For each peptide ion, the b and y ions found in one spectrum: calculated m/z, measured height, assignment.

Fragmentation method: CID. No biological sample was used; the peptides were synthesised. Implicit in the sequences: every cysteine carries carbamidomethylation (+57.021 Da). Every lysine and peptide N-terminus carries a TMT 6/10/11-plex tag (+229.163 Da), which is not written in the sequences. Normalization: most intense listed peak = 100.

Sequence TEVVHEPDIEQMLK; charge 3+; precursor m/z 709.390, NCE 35
331.218; 4 = b1+ | 374.733; 4 = y4++ |
376.276; 100 = y1+ | 398.232; 39 = b5++ |
439.254; 4 = y5++ | 460.260; 11 = b2+ |
462.753; 68 = b6++ | 489.360; 71 = y2+ |
511.279; 11 = b7++ | 559.329; 25 = b3+ |
568.793; 79 = b8++ | 601.836; 96 = y8++ |
620.400; 75 = y3+ | 625.335; 50 = b9++ |
658.397; 75 = b4+ | 666.358; 21 = y9++ |
689.856; 54 = b10++ | 734.887; 7 = y10++ |
748.459; 54 = y4+ | 753.885; 100 = b11++ |
795.456; 43 = b5+ | 819.406; 86 = b12++ |
833.955; 46 = y12++ | 875.948; 32 = b13++ |
877.501; 50 = y5+ | 898.477; 4 = y13++ |
924.499; 86 = b6+ | 990.586; 21 = y6+ |
1105.612; 4 = y7+ | 1202.665; 50 = y8+

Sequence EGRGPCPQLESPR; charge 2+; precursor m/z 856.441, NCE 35
272.172; 3 = y2+ | 359.204; 29 = y3+ |
416.234; 3 = b2+ | 488.246; 2 = y4+ |
542.266; 3 = y9++ | 556.279; 6 = b8++ |
572.335; 13 = b3+ | 601.330; 5 = y5+ |
612.821; 7 = b9++ | 629.357; 3 = b4+ |
648.828; 3 = y11++ | 677.343; 88 = b10++ |
720.859; 13 = b11++ | 726.410; 1 = b5+ |
729.389; 2 = y6+ | 769.385; 11 = b12++ |
826.442; 100 = y7+ | 886.440; 2 = b6+ |
986.472; 1 = y8+ | 1083.525; 15 = y9+ |
1111.552; 4 = b8+ | 1140.547; 42 = y10+ |
1224.636; 4 = b9+ | 1353.678; 33 = b10+ |
1440.710; 7 = b11+ | 1537.763; 6 = b12+

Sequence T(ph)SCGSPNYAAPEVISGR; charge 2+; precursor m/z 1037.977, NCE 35
319.172; 4 = y3+ | 411.184; 15 = b1+ |
432.257; 12 = y4+ | 498.216; 2 = b2+ |
531.325; 10 = y5+ | 531.783; 4 = y10++ |
588.804; 2 = y11++ | 637.330; 2 = y12++ |
658.247; 4 = b3+ | 660.367; 7 = y6+ |
709.357; 2 = y14++ | 715.268; 7 = b4+ |
757.420; 100 = y7+ | 789.372; 10 = y15++ |
802.300; 16 = b5+ | 828.457; 38 = y8+ |
832.888; 8 = y16++ | 899.353; 33 = b6+ |
1013.396; 14 = b7+ | 1062.558; 18 = y10+ |
1176.459; 14 = b8+ | 1247.496; 24 = b9+ |
1273.654; 67 = y12+ | 1318.534; 42 = b10+ |
1360.686; 12 = y13+ | 1415.586; 2 = b11+ |
1417.707; 25 = y14+ | 1544.629; 7 = b12+ |
1577.738; 6 = y15+ | 1643.697; 6 = b13+ |
1664.770; 38 = y16+ | 1756.781; 5 = b14+ |
1843.813; 1 = b15+ | 1900.835; 1 = b16+

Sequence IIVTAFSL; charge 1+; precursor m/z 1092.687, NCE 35
343.254; 18 = b1+ | 366.202; 1 = y3+ |
437.239; 3 = y4+ | 456.338; 40 = b2+ |
538.287; 1 = y5+ | 555.407; 40 = b3+ |
637.356; 10 = y6+ | 656.454; 33 = b4+ |
727.492; 65 = b5+ | 750.440; 5 = y7+ |
874.560; 100 = b6+ | 961.592; 96 = b7+

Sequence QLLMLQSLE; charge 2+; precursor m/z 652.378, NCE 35
261.145; 17 = y2+ | 348.177; 33 = y3+ |
476.235; 33 = y4+ | 584.397; 33 = b3+ |
589.319; 33 = y5+ | 715.437; 58 = b4+ |
720.360; 25 = y6+ | 828.521; 67 = b5+ |
956.580; 100 = b6+ | 1043.612; 42 = b7+ |
1156.696; 8 = b8+

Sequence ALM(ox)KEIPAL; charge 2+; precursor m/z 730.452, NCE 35
300.192; 9 = y3+ | 301.207; 4 = b1+ |
413.276; 2 = y4+ | 414.291; 3 = b2+ |
459.796; 2 = b4++ | 523.810; 45 = y7++ |
561.327; 1 = b3+ | 580.859; 100 = b6++ |
629.386; 7 = b7++ | 664.904; 27 = b8++ |
899.576; 3 = y6+ | 1046.612; 2 = y7+ |
1047.627; 4 = b5+ | 1159.696; 5 = y8+ |
1160.711; 18 = b6+

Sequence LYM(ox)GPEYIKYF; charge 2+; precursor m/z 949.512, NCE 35
329.150; 4 = y2+ | 343.254; 17 = b1+ |
506.318; 16 = b2+ | 623.339; 3 = y8++ |
653.353; 10 = b3+ | 686.407; 24 = y3+ |
710.374; 8 = b4+ | 778.389; 9 = y10++ |
785.441; 49 = b9++ | 799.492; 7 = y4+ |
807.427; 7 = b5+ | 866.973; 100 = b10++ |
936.470; 5 = b6+ | 962.555; 11 = y5+ |
1091.597; 3 = y6+ | 1099.533; 7 = b7+ |
1188.650; 12 = y7+ | 1212.617; 12 = b8+ |
1245.672; 26 = y8+ | 1392.707; 6 = y9+ |
1555.770; 9 = y10+ | 1569.875; 2 = b9+

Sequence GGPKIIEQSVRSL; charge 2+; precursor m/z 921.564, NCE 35
287.192; 4 = b1+ | 344.213; 6 = b2+ |
345.201; 2 = y6++ | 375.235; 4 = y3+ |
441.266; 2 = b3+ | 474.303; 6 = y4+ |
512.850; 7 = b6++ | 561.336; 10 = y5+ |
577.371; 21 = b7++ | 641.400; 31 = b8++ |
684.916; 46 = b9++ | 689.394; 63 = y6+ |
701.435; 1 = y10++ | 734.450; 29 = b10++ |
749.961; 28 = y11++ | 778.472; 42 = y12++ |
798.524; 45 = b4+ | 812.501; 100 = b11++ |
818.437; 24 = y7+ | 856.017; 46 = b12++ |
911.608; 14 = b5+ | 931.521; 16 = y8+ |
1024.692; 28 = b6+ | 1044.605; 14 = y9+ |
1153.734; 72 = b7+ | 1281.793; 13 = b8+ |
1368.825; 6 = b9+ | 1401.863; 2 = y10+ |
1467.894; 7 = b10+ | 1498.915; 6 = y11+ |
1555.937; 7 = y12+

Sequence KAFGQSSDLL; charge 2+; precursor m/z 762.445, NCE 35
495.810; 4 = b5++ | 539.326; 4 = b6++ |
582.843; 4 = b7++ | 587.428; 3 = b1+ |
640.356; 100 = b8++ | 658.465; 2 = b2+ |
696.898; 31 = b9++ | 805.534; 2 = b3+ |
990.614; 2 = b5+

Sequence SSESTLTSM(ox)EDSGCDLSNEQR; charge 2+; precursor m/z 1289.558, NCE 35
404.234; 2 = b2+ | 533.277; 13 = b3+ |
546.263; 3 = y4+ | 620.309; 8 = b4+ |
633.295; 8 = y5+ | 721.357; 13 = b5+ |
746.379; 64 = y6+ | 834.441; 20 = b6+ |
861.406; 6 = y7+ | 935.488; 17 = b7+ |
1021.437; 3 = y8+ | 1022.520; 10 = b8+ |
1023.423; 5 = y18++ | 1078.458; 9 = y9+ |
1087.944; 2 = y19++ | 1131.460; 1 = y20++ |
1165.490; 100 = y10+ | 1169.556; 4 = b9+ |
1280.517; 1 = y11+ | 1298.598; 1 = b10+ |
1409.560; 6 = y12+ | 1413.625; 38 = b11+ |
1500.657; 2 = b12+ | 1556.595; 3 = y13+ |
1557.679; 3 = b13+ | 1643.627; 5 = y14+ |
1744.675; 6 = y15+ | 1832.736; 12 = b15+ |
1857.759; 2 = y16+ | 1945.820; 1 = b16+

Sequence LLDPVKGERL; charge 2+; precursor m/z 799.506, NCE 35
288.203; 2 = y2+ | 343.254; 7 = b1+ |
456.338; 6 = b2+ | 474.267; 3 = y4+ |
514.327; 35 = y7++ | 562.876; 2 = b6++ |
571.365; 100 = b3+ | 571.840; 29 = y8++ |
628.382; 1 = y9++ | 655.908; 2 = b8++ |
668.418; 2 = b4+ | 733.958; 15 = b9++ |
767.486; 3 = b5+ | 831.525; 1 = y5+ |
1027.646; 97 = y7+ | 1124.744; 2 = b6+ |
1142.673; 5 = y8+ | 1255.757; 5 = y9+ |
1310.808; 2 = b8+

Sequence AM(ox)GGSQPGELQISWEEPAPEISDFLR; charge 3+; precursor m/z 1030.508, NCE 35
301.207; 1 = b1+ | 435.271; 3 = y3+ |
440.232; 2 = y7++ | 448.243; 2 = b2+ |
488.759; 4 = y8++ | 505.264; 1 = b3+ |
524.277; 1 = y9++ | 550.298; 6 = y4+ |
562.286; 1 = b4+ | 572.803; 3 = y10++ |
637.330; 13 = y5+ | 649.318; 4 = b5+ |
701.846; 6 = y12++ | 750.414; 8 = y6+ |
777.376; 38 = b6+ | 794.886; 5 = y13++ |
838.402; 4 = y14++ | 874.429; 7 = b7+ |
879.457; 7 = y7+ | 894.944; 11 = y15++ |
931.451; 8 = b8+ | 976.510; 100 = y8+ |
1015.515; 14 = y17++ | 1047.547; 4 = y9+ |
1060.493; 13 = b9+ | 1080.036; 2 = y18++ |
1108.547; 6 = y19++ | 1144.600; 59 = y10+ |
1157.073; 7 = y20++ | 1173.577; 12 = b10+ |
1221.103; 1 = y21++ | 1264.619; 2 = y22++ |
1273.642; 25 = y11+ | 1293.130; 4 = y23++ |
1301.636; 13 = b11+ | 1321.640; 2 = y24++ |
1395.158; 2 = y25++ | 1402.685; 10 = y12+ |
1414.720; 18 = b12+ | 1501.752; 7 = b13+ |
1588.764; 5 = y13+ | 1675.796; 3 = y14+ |
1687.831; 2 = b14+ | 1816.874; 5 = b15+ |
1945.916; 3 = b16+